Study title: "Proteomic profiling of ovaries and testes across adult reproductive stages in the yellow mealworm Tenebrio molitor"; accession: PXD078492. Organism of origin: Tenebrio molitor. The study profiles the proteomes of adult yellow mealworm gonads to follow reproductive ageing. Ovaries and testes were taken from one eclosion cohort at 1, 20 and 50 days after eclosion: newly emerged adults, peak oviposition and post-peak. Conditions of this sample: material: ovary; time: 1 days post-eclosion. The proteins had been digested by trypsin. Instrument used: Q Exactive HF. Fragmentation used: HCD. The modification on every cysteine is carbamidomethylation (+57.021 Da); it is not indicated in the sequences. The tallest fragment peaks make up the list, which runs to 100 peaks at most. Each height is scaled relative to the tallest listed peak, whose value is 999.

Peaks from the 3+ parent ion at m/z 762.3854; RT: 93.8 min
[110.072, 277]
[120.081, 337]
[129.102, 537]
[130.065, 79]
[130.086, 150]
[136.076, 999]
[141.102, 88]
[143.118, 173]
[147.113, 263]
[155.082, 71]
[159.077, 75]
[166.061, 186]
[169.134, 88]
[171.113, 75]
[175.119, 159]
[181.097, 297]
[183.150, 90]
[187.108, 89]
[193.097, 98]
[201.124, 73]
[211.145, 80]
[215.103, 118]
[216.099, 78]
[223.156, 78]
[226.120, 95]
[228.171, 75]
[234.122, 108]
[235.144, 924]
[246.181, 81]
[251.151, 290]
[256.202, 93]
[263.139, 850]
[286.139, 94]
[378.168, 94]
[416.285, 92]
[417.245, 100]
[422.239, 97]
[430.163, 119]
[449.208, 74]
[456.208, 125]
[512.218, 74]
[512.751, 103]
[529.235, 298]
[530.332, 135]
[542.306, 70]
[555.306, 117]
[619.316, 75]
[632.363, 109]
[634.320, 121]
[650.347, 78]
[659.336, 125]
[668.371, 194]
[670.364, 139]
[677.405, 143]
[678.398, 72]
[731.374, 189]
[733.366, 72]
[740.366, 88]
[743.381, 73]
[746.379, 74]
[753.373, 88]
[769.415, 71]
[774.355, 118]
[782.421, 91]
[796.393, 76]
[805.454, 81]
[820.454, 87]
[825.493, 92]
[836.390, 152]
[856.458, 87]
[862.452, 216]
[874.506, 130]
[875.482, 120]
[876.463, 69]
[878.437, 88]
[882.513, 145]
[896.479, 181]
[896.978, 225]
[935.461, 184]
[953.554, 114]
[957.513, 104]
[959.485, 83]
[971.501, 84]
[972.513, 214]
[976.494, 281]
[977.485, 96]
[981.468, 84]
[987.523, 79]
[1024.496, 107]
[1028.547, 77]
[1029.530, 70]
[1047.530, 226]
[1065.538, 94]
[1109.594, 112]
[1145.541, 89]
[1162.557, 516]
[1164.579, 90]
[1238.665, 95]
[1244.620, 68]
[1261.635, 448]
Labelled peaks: y1 +K (147.113) | y3 +FQ (422.239) | y5 +EV (650.347) | y7 +AV (820.454) | y9 +NM (1065.538) | b2 +IH (251.151) | b7 (796.393) | b9 +ID (1024.496) | b9²⁺ (512.751) | y1-H2O (129.102) | y1-NH3 (130.086) | y9-H2O (1047.530) | a2 (223.156) | imm. H (110.072) | imm. F (120.081)
Potential peptides:
- IHGVDHHIDPVNMAVEVFQK - 0.90
Elemental formula: C102H157N29O29S; Precursor mass error: -3.5 ppm; Intensity explained: 18%; Cleavages seen: 8 of 19; Neutral mass: 2284.134 Da; Residues whose order the peaks leave open: I1-H2, G3-H7, I8-D9, P10-V11, N12-M13, A14-V15, E16-V17, F18-Q19